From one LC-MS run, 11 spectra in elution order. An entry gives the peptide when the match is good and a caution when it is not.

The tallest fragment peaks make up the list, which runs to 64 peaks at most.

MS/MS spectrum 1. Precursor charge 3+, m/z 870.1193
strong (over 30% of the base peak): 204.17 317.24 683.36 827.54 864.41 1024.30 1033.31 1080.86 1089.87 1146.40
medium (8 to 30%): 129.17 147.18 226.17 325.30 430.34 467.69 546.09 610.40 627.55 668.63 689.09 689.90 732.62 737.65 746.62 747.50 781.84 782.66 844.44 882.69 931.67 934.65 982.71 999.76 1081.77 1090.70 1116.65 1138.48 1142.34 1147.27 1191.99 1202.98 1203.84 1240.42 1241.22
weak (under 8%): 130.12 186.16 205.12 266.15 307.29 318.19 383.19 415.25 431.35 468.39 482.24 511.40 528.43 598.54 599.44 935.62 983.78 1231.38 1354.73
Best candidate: KPVGEVHSQFSTGHANSPCTIIIGK with an M+1 precursor
Posterior probability: 98%
Molecular formula: C114H183N33O35S; Order not fixed by the main ion series: G4-E5, H7-Q9, F10-G13, N16-S17, P18-C19
Marked peaks:
m/z 1089.87: b21²⁺
m/z 827.54: y8-NH3 or y24³⁺
m/z 1146.40: b22²⁺
m/z 1024.30: b20-H2O²⁺
m/z 204.17: y2
m/z 317.24: y3
m/z 1033.31: b20²⁺
m/z 882.69: b17²⁺
m/z 689.09: b20³⁺
m/z 999.76: y19²⁺
m/z 746.62: b14²⁺
m/z 1142.34: y22²⁺
m/z 844.44: y8
m/z 129.17: y1-H2O
m/z 1202.98: b23²⁺
m/z 1116.65: y11
m/z 1240.42: y24²⁺
m/z 610.40: b6
m/z 781.84: b15²⁺
m/z 430.34: y4
m/z 627.55: y12²⁺
m/z 147.18: y1
m/z 1191.99: y23²⁺
m/z 982.71: b19²⁺
m/z 325.30: b3
m/z 226.17: b2
m/z 482.24: b9²⁺
m/z 307.29: b3-H2O
m/z 186.16: y2-H2O
m/z 1354.73: b13
m/z 511.40: b5
m/z 431.35: y4 M+1

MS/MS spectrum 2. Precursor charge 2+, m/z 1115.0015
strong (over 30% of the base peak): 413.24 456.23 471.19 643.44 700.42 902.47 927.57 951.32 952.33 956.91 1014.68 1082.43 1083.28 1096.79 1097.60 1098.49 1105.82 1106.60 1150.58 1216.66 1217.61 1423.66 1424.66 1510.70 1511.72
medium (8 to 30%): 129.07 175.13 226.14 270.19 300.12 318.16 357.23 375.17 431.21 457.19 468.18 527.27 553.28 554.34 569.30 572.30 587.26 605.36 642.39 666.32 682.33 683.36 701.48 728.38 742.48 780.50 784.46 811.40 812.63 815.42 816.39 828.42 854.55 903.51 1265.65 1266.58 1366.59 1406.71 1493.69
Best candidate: SSISETLSGTDTFSSSNNHEK with an M+1 precursor
Posterior probability: 99%
Molecular formula: C90H142N26O40; Order not fixed by the main ion series: I3-S4, E5-T6, T12-F13, S16-N17, H19-K21
Marked peaks:
m/z 1510.70: y14
m/z 1423.66: y13
m/z 902.47: y8
m/z 1424.66: y13 M+1
m/z 1105.82: prec-H2O²⁺
m/z 1150.58: y10
m/z 1511.72: y14 M+1
m/z 927.57: y17²⁺
m/z 700.42: b7-H2O
m/z 413.24: y3
m/z 903.51: y8 M+1
m/z 357.23: b4-H2O
m/z 1265.65: y11
m/z 587.26: b6-H2O
m/z 728.38: y6
m/z 270.19: b3-H2O
m/z 1493.69: y14-NH3
m/z 527.27: y4
m/z 815.42: y7
m/z 1366.59: y12
m/z 1406.71: y13-NH3
m/z 701.48: b7-H2O M+1
m/z 605.36: b6
m/z 1266.58: y11 M+1
m/z 175.13: b2
m/z 129.07: y1-H2O
m/z 375.17: b4

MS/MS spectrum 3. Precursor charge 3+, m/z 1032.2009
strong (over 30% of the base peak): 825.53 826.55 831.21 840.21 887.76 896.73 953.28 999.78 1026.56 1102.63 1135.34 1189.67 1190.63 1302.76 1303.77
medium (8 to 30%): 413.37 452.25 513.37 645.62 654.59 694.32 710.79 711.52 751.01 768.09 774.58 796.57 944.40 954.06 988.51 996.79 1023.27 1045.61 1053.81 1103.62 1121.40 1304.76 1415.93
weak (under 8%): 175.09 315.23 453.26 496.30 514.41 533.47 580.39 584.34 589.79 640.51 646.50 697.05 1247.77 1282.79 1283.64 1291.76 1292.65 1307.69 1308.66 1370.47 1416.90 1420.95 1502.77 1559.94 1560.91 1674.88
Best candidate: TGRHGANKENLELNGSILSGGYPGSAPLQR with an M+1 precursor
Posterior probability: 95%
Molecular formula: C131H213N43O44; Order not fixed by the main ion series: T1-R3, G5-A6, K8-N10, P23-S25, P27-Q29
Marked peaks:
m/z 825.53: y8
m/z 1189.67: y12
m/z 840.21: b16²⁺
m/z 896.73: b17²⁺
m/z 1302.76: y13
m/z 1102.63: y11
m/z 1135.34: b22²⁺
m/z 953.28: b18²⁺
m/z 826.55: y8 M+1
m/z 1190.63: y12 M+1
m/z 887.76: b17-H2O²⁺ or b27-H2O³⁺
m/z 831.21: b16-H2O²⁺
m/z 1303.77: y13 M+1
m/z 1103.62: y11 M+1
m/z 988.51: y9
m/z 768.09: b14²⁺
m/z 996.79: b19²⁺
m/z 1045.61: y10
m/z 654.59: b12²⁺
m/z 1053.81: b21²⁺
m/z 944.40: b18-H2O²⁺ or b18-NH3²⁺
m/z 710.79: b13²⁺
m/z 513.37: y4
m/z 413.37: y8²⁺
m/z 694.32: b7
m/z 645.62: b12-H2O²⁺
m/z 796.57: b15²⁺
m/z 1415.93: y14
m/z 452.25: b4
m/z 1307.69: b12
m/z 1416.90: y14 M+1
m/z 589.79: b11²⁺
m/z 580.39: b6
m/z 1559.94: y16
m/z 315.23: b3
m/z 584.34: y5
m/z 533.47: b10²⁺
m/z 514.41: y4 M+1
m/z 175.09: y1
m/z 1502.77: y15
m/z 496.30: y4-NH3
m/z 1560.91: y16 M+1
m/z 1420.95: b13
m/z 1308.66: b12 M+1
m/z 453.26: b4 M+1

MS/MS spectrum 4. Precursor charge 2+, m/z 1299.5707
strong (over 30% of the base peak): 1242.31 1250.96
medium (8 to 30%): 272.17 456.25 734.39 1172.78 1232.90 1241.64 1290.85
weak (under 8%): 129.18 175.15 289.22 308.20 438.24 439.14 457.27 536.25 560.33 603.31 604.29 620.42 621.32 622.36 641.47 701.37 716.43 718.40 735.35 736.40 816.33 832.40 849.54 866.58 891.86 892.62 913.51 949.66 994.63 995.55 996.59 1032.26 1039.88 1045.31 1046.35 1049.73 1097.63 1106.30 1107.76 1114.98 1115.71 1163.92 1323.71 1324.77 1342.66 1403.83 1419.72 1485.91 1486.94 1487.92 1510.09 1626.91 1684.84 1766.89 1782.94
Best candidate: RDS[+79.9663]FDDRGPSLNPVLDYDHGSR
Posterior probability: 95%
Molecular formula: C106H161N34O41P; Order not fixed by the main ion series: R1-D2, S3-D5, R7-D16, Y17-D18, H19-S21
Marked peaks:
m/z 1250.96: prec-H3PO4²⁺
m/z 456.25: y4
m/z 1290.85: prec-H2O²⁺
m/z 734.39: y6
m/z 272.17: b2
m/z 1172.78: y21-H3PO4²⁺
m/z 1114.98: y20-H3PO4²⁺
m/z 718.40: b6-H3PO4
m/z 603.31: b5-H3PO4
m/z 816.33: b6
m/z 735.35: y6 M+1
m/z 701.37: b5
m/z 438.24: y4-H2O
m/z 457.27: y4 M+1
m/z 949.66: y17²⁺
m/z 716.43: y6-H2O
m/z 129.18: a1
m/z 175.15: y1
m/z 1766.89: b16-H3PO4
m/z 604.29: b5-H3PO4 M+1
m/z 1342.66: b12-H3PO4

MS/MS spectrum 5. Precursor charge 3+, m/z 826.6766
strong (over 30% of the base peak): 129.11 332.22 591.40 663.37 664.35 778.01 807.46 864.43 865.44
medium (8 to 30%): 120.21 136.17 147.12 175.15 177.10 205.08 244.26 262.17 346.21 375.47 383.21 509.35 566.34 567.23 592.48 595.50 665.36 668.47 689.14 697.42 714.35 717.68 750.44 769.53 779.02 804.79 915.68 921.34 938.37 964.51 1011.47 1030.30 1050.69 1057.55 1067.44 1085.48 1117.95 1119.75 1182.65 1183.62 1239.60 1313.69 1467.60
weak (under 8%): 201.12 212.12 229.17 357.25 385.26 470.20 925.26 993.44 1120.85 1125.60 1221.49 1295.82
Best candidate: GFGDGYN[-17.0265]GYGGGPGGGNFGGSPGYGGGR
Posterior probability: 60%
Marked peaks:
m/z 663.37: y7
m/z 864.43: y10
m/z 664.35: y7 M+1
m/z 332.22: y7²⁺
m/z 865.44: y10 M+1
m/z 807.46: y9
m/z 566.34: y6
m/z 1011.47: y11
m/z 697.42: y16²⁺
m/z 346.21: y4
m/z 1085.48: b12
m/z 136.17: imm(Y)
m/z 509.35: y5
m/z 120.21: imm(F)
m/z 177.10: a2
m/z 668.47: b16-H2O²⁺
m/z 750.44: y8
m/z 175.15: y1
m/z 205.08: b2
m/z 262.17: b3
m/z 1239.60: y14 or b14
m/z 567.23: y6 M+1
m/z 244.26: b3-H2O
m/z 1182.65: y13
m/z 1467.60: b17
m/z 993.44: y11-H2O
m/z 1221.49: b14-H2O
m/z 1125.60: y12

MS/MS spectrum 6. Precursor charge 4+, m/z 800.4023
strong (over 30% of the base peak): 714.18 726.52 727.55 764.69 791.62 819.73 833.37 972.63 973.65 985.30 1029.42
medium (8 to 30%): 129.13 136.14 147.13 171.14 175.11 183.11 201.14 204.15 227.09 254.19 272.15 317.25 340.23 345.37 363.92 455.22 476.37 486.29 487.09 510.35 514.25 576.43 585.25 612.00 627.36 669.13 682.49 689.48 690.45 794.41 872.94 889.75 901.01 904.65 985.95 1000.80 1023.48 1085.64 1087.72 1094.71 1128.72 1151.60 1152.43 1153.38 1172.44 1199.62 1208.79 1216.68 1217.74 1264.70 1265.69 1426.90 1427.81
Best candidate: IGTVSIFHM[+15.9949]SDSYSETPLEDFVPQKVVR with an M+1 precursor
Posterior probability: 90%
Molecular formula: C143H221N35O46S; Order not fixed by the main ion series: I1-G2, V4-H8, M9-Y13, S14-E15, P17-L18, F21-V22, P23-V27
Marked peaks:
m/z 714.18: y12²⁺
m/z 726.52: y6
m/z 764.69: y13²⁺
m/z 972.63: y8
m/z 727.55: y6 M+1
m/z 1087.72: y9
m/z 872.94: y15²⁺
m/z 136.14: imm(Y)
m/z 1426.90: y12
m/z 363.92: y6²⁺
m/z 175.11: y1
m/z 272.15: b3
m/z 171.14: b2
m/z 1216.68: y10
m/z 1427.81: y12 M+1
m/z 1172.44: y20²⁺
m/z 1199.62: y10-NH3
m/z 254.19: b3-H2O

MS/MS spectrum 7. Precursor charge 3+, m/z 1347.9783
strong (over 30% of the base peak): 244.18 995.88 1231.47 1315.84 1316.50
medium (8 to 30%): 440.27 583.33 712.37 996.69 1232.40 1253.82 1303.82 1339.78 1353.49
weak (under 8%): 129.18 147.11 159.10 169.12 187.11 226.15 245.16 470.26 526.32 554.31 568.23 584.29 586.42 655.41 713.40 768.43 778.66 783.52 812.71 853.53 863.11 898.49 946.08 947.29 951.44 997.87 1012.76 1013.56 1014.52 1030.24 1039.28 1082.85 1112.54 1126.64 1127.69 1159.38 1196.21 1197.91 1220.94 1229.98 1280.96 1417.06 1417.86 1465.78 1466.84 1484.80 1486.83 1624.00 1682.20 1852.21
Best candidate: SVVS[+79.9663]DLEADDVKGSVPLSSSPPATHFPDETEITNPVPK
Posterior probability: 50%
Alternative assignments: S[+79.9663]VVSDLEADDVKGSVPLSSSPPATHFPDETEITNPVPK [20%]; SVVSDLEADDVKGS[+79.9663]VPLSSSPPATHFPDETEITNPVPK [15%]
Positional isomers that this scan does not fully resolve.
Marked peaks, assuming the first:
m/z 995.88: y18²⁺
m/z 244.18: y2
m/z 1231.47: y23²⁺
m/z 1339.78: y12
m/z 440.27: y4
m/z 712.37: b7-H3PO4
m/z 583.33: b6-H3PO4
m/z 1127.69: y10
m/z 1229.98: b25-H3PO4²⁺
m/z 226.15: y2-H2O
m/z 1013.56: b10-H3PO4
m/z 1112.54: b11-H3PO4
m/z 1039.28: y19²⁺
m/z 129.18: y1-H2O
m/z 1280.96: y24²⁺
m/z 1417.06: y27²⁺
m/z 947.29: y17²⁺
m/z 1486.83: y13
m/z 1082.85: y20²⁺
m/z 147.11: y1
m/z 783.52: b8-H3PO4
m/z 812.71: y14²⁺
m/z 1465.78: b14-NH3
m/z 554.31: y5
m/z 159.10: a2
m/z 169.12: b2-H2O
m/z 1030.24: y19-H2O²⁺
m/z 655.41: y6
m/z 713.40: b7-H3PO4 M+1
m/z 768.43: y7
m/z 863.11: y15²⁺
m/z 187.11: b2
m/z 470.26: b5-H3PO4
m/z 584.29: b6-H3PO4 M+1
m/z 568.23: b5
m/z 1624.00: y14

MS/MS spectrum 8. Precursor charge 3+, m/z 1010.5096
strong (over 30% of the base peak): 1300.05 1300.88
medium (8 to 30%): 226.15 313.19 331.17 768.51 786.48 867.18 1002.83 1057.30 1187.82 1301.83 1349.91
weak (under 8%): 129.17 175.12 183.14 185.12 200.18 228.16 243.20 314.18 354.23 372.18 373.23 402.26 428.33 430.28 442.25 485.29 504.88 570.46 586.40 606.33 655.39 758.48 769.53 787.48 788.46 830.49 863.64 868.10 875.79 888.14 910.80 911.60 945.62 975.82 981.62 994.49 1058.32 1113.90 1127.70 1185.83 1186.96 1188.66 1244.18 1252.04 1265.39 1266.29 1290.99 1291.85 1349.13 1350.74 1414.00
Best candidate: TTQVPQFLYEAGFSSEDSIIGVTEPRR with an M+2 precursor
Posterior probability: 70%
Alternative assignments: TTQVPQFLYEAGFSSEDSIIGVTERPR with an M+2 precursor [15%]
The peaks leave doubt about the order of one residue pair.
Marked peaks, assuming the first:
m/z 1300.05: y23²⁺
m/z 313.19: b3-H2O or y2-H2O
m/z 1057.30: y19²⁺
m/z 331.17: y2 or b3
m/z 867.18: y23³⁺ or y16-NH3²⁺
m/z 430.28: b4
m/z 185.12: b2-H2O
m/z 1127.70: y10
m/z 1185.83: b22²⁺
m/z 428.33: y3
m/z 994.49: b18²⁺
m/z 655.39: b6

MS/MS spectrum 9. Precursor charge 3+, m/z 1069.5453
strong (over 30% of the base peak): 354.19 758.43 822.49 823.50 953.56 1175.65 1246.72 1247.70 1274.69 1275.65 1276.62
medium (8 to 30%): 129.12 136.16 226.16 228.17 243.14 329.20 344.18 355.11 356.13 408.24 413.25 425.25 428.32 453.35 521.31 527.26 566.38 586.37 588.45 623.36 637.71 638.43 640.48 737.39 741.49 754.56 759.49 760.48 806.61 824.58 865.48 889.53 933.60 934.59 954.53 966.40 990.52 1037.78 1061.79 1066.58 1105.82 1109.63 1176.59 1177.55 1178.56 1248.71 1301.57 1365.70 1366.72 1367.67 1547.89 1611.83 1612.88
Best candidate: RYWQNLEANVPGAQVLGNQIMPGFLNM[+15.9949]K with an M+2 precursor
Posterior probability: 85%
Molecular formula: C143H222N40O40S2; Order not fixed by the main ion series: R1-E7, A8-N9, P11-L16, G17-Q19, P22-F24, N26-K28
Marked peaks:
m/z 1274.69: b10
m/z 822.49: y7
m/z 1275.65: b10 M+1
m/z 823.50: y7 M+1
m/z 1246.72: a10
m/z 1175.65: b9
m/z 953.56: y8
m/z 954.53: y8 M+1
m/z 990.52: b7
m/z 1066.58: y9
m/z 408.24: y3
m/z 1177.55: y10-NH3
m/z 1176.59: b9 M+1
m/z 966.40: y18²⁺
m/z 1365.70: y12
m/z 1366.72: y12 M+1
m/z 1178.56: y10-NH3 M+1
m/z 129.12: y1-H2O or a1
m/z 136.16: imm(Y)
m/z 521.31: y4
m/z 588.45: b9²⁺

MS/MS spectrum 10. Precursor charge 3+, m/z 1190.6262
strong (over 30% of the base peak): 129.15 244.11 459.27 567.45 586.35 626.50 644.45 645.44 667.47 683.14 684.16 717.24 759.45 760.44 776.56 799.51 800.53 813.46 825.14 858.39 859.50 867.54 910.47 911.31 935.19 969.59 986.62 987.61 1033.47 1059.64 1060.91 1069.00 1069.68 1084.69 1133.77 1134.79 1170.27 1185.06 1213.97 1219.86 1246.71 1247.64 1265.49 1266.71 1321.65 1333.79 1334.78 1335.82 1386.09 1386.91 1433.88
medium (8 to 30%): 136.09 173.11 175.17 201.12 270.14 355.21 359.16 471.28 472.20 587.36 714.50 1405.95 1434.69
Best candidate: ISSVQFHPGAQIVMVAGLDN[+0.9840]AVSLFQVDGKTNPK with an M+1 precursor
Posterior probability: 45%
Alternative assignments: ISSVQFHPGAQIVMVAGLDNAVSLFQVDGKTNPK with an M+2 precursor [30%]; ISSVQFHPGAQ[+0.9840]IVMVAGLDNAVSLFQVDGKTNPK with an M+1 precursor [10%]
Either deamidation, or the instrument picked a heavier isotope.
Marked peaks, assuming the first:
m/z 1246.71: y11
m/z 1333.79: y12
m/z 644.45: y6
m/z 1069.00: b21²⁺
m/z 683.14: b13²⁺
m/z 1133.77: y10
m/z 799.51: b7
m/z 1386.09: y27²⁺
m/z 1247.64: y11 M+1
m/z 986.62: y9
m/z 759.45: y7
m/z 129.15: y1-H2O
m/z 667.47: y12²⁺
m/z 244.11: y2
m/z 800.53: b7 M+1
m/z 1033.47: b20²⁺
m/z 459.27: y4
m/z 173.11: a2
m/z 1405.95: b27²⁺
m/z 270.14: b3-H2O
m/z 201.12: b2

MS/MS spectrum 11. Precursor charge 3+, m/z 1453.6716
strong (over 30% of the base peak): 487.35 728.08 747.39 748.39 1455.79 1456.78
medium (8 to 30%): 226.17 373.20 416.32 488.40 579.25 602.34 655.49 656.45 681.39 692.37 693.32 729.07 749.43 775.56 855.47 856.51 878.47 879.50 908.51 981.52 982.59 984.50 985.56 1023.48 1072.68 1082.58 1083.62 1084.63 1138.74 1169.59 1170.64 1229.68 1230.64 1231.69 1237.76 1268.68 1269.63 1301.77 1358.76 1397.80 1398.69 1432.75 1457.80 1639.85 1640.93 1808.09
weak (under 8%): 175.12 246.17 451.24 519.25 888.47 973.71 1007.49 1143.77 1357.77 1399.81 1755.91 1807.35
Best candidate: FGMDKIYEGQVEVTGDEYNVESIDGQPGAFTCYLDAGLAR with an M+1 precursor
Posterior probability: 98%
Molecular formula: C191H285N47O66S2; Order not fixed by the main ion series: F1-D4, G9-Q10, V13-E17, Y18-D24, G25-Q26, G28-A29, Y33-L34, G37-L38
Marked peaks:
m/z 728.08: y14²⁺
m/z 487.35: y5
m/z 1082.58: y10
m/z 1230.64: y23²⁺
m/z 1083.62: y10 M+1
m/z 1229.68: y11
m/z 981.52: y9
m/z 984.50: b8
m/z 602.34: y6
m/z 1268.68: b11
m/z 692.37: b6
m/z 878.47: y8
m/z 855.47: b7
m/z 1269.63: b11 M+1
m/z 982.59: y9 M+1
m/z 488.40: y5 M+1
m/z 1397.80: b12
m/z 416.32: y4
m/z 1398.69: b12 M+1
m/z 1169.59: b10
m/z 226.17: b4²⁺
m/z 985.56: b8 M+1
m/z 579.25: b5
m/z 1640.93: y16 M+1
m/z 1023.48: b9-H2O
m/z 1639.85: y16
m/z 175.12: y1
m/z 1357.77: y13
m/z 246.17: y2
m/z 451.24: b4

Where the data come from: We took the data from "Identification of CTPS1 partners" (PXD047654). The sample under study is from Homo sapiens. The study asks which proteins associate with the CTP synthetase CTPS1. GFP-tagged CTPS1 or GFP alone was stably expressed in CTPS1-knockout HEK293T cells and pulled down with anti-GFP beads for interactor identification by LC-MS/MS, with four independent samples per bait. The sample: strain: HEK293T; material: cells; extract: GFP-Trap immunoprecipitate, on-bead tryptic digest. The digest was prepared with trypsin. Spectra from Orbitrap Fusion, fragmentation method HCD. Fragment masses are of low resolution, good to about 0.5 m/z.